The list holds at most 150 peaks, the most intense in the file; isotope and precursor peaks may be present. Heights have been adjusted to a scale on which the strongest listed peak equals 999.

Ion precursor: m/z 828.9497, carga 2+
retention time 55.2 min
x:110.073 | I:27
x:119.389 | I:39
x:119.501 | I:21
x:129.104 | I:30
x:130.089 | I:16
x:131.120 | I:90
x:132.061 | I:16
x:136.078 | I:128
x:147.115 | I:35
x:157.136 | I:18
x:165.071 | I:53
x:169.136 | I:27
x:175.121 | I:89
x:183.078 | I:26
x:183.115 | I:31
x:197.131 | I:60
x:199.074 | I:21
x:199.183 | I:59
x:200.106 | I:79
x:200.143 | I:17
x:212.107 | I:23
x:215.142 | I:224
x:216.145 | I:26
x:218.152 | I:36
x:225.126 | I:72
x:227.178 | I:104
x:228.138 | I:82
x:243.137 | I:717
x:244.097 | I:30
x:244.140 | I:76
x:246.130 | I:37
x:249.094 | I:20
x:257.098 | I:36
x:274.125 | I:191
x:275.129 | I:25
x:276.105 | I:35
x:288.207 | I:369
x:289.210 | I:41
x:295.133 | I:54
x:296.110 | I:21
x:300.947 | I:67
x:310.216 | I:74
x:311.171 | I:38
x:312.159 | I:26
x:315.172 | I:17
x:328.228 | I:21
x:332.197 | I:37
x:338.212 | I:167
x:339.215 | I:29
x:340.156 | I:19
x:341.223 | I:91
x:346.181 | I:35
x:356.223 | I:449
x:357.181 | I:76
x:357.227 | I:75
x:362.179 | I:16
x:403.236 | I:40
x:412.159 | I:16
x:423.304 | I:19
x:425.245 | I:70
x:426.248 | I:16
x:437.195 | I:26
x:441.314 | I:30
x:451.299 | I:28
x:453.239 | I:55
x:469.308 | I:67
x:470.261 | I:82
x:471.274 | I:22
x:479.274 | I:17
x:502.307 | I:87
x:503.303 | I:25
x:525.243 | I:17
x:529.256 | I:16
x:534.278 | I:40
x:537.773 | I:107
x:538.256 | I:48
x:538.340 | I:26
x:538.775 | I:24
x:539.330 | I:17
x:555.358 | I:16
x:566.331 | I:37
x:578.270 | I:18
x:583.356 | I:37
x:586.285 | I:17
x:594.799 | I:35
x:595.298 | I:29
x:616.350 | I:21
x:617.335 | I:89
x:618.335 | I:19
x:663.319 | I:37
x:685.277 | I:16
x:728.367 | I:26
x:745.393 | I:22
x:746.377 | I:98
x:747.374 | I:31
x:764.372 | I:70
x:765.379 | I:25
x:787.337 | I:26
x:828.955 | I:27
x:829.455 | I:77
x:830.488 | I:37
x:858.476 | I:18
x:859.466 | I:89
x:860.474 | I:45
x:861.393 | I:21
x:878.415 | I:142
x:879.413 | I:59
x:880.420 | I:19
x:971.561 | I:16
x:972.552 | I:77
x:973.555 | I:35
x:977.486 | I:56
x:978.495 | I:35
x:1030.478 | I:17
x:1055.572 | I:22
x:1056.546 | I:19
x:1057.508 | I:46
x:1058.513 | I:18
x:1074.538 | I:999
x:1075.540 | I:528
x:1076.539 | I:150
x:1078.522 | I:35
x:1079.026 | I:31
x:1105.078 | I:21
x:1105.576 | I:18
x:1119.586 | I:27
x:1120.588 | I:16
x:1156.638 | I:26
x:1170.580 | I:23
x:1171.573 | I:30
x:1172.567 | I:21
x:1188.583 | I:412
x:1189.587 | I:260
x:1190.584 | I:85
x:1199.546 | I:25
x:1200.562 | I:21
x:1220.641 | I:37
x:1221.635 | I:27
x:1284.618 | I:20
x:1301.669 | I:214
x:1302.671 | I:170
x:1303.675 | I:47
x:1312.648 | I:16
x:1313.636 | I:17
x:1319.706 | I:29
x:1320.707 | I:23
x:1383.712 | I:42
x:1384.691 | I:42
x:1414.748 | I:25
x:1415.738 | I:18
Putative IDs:
1. ELILNPVNTEMDIR (confidence 0.99)
PTMs: none
Calculated monoisotopic mass: 1655.8553 Da
Precursor error: +17.8 ppm
From protein: Thymidylate kinase (tmk, A0AAW9JV13)
Stretches of unproven order: E1-L2
Assignments: 175.12 -> y1, 288.21 -> y2, 403.24 -> y3, 534.28 -> y4, 663.32 -> y5, 764.37 -> y6, 878.42 -> y7, 977.49 -> y8, 1074.54 -> y9, 537.77 -> y9(2+), 1188.58 -> y10, 594.80 -> y10(2+), 1301.67 -> y11, 1414.75 -> y12, 243.14 -> b2, 356.22 -> b3, 469.31 -> b4, 583.36 -> b5, 861.39 -> y7-NH3, 1057.51 -> y9-NH3, 529.26 -> y9-NH3(2+), 1170.58 -> y10-H2O, 586.29 -> y10-NH3(2+), 225.13 -> b2-H2O, 338.21 -> b3-H2O, 451.30 -> b4-H2O, 566.33 -> b5-NH3, 215.14 -> a2, 328.23 -> a3, 441.31 -> a4, 555.36 -> a5, 169.14 -> internal PV-CO, 197.13 -> internal PV, 199.18 -> internal LI-CO, 200.14 -> internal LN-CO, 212.11 -> internal NP, 227.18 -> internal LI, 228.14 -> internal LN, 315.17 -> internal VNT, 341.22 -> internal ILN, 216.15 -> a2 M+1, 244.14 -> b2 M+1, 289.21 -> y2 M+1, 339.22 -> b3-H2O M+1, 357.23 -> b3 M+1, 595.30 -> y10(2+) M+1, 765.38 -> y6 M+1, 879.41 -> y7 M+1, 880.42 -> y7 M+2, 978.50 -> y8 M+1, 1058.51 -> y9-NH3 M+1, 1075.54 -> y9 M+1, 1076.54 -> y9 M+2, 1171.57 -> y10-H2O M+1, 1172.57 -> y10-H2O M+2, 1189.59 -> y10 M+1, 1190.58 -> y10 M+2, 1302.67 -> y11 M+1, 1303.68 -> y11 M+2
Likely also present: LC(cam)YTM(ox)LLENGLNAK [z=2] - 147.12 -> y1, 218.15 -> y2, 274.13 -> b2, 332.20 -> y3, 437.20 -> b3, 502.31 -> y5, 616.35 -> y6, 685.28 -> b5, 745.39 -> y7, 858.48 -> y8, 971.56 -> y9

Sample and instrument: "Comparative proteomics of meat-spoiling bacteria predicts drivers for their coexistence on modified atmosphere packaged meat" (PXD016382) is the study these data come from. Recorded for this sample: material: bacterial cells; medium: meat simulation medium; time: exponential growth phase. Proteolytic enzyme: trypsin. Instrument: Q Exactive HF-X (fragmentation by HCD).